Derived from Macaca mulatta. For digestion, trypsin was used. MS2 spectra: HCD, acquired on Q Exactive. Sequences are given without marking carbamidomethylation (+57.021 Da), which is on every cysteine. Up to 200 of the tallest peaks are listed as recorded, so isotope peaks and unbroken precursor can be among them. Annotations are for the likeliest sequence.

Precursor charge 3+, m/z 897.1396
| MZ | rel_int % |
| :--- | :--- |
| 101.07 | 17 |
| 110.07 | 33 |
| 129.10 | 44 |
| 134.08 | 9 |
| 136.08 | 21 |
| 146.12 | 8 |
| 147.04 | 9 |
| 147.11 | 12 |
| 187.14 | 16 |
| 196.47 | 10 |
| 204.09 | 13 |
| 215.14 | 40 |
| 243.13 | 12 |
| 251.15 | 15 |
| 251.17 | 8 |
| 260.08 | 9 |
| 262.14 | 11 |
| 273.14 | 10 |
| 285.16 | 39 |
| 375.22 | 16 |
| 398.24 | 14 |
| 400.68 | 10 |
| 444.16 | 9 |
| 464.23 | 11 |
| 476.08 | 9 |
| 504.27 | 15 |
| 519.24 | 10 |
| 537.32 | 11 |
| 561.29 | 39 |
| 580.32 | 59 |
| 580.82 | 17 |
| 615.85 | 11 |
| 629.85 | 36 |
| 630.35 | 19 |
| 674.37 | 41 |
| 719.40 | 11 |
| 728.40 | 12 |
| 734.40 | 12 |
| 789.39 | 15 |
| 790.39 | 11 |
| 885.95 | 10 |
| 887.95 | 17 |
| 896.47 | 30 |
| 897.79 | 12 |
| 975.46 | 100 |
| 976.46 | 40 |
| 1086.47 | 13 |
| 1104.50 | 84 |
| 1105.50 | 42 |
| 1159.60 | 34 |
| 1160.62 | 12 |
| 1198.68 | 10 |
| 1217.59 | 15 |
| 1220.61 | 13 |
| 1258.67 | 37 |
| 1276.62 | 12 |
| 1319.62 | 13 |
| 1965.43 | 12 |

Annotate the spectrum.
imm. Q at 101.07 | imm. H at 110.07 | a2 at 129.10 | y1 at 147.11 | int LT-CO at 187.14 | int LT at 215.14 | int LE at 243.13 | y2 at 262.14 | b3 at 285.16 | y3 at 375.22 | b4 at 398.24 | y4 at 504.27 | y5 at 561.29 | b11++ at 580.32 | b11++ isotope at 580.82 | b12++ at 629.85 | b12++ isotope at 630.35 | y6 at 674.37 | b14-NH3++ at 728.40 | b7 at 734.40 | y7 at 789.39 | y7 isotope at 790.39 | y9 at 975.46 | y9 isotope at 976.46 | y10-H2O at 1086.47 | y10 at 1104.50 | y10 isotope at 1105.50 | b11 at 1159.60 | y11 at 1217.59 | b12 at 1258.67

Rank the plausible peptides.
GVQIQAHPSQLVLTLEGEDIGELDK, 0.99

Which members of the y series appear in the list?
y1, y2, y3, y4, y5, y6, y7, y9, y10 and y11.

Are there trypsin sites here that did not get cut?
No missed sites.

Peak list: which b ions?
b3, b4, b7, b11 and b12.

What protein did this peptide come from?
Beta-catenin-interacting protein 1 (CLSTN1, F7HLC1), residues 653 to 677 (other genes whose proteins hold it: 1).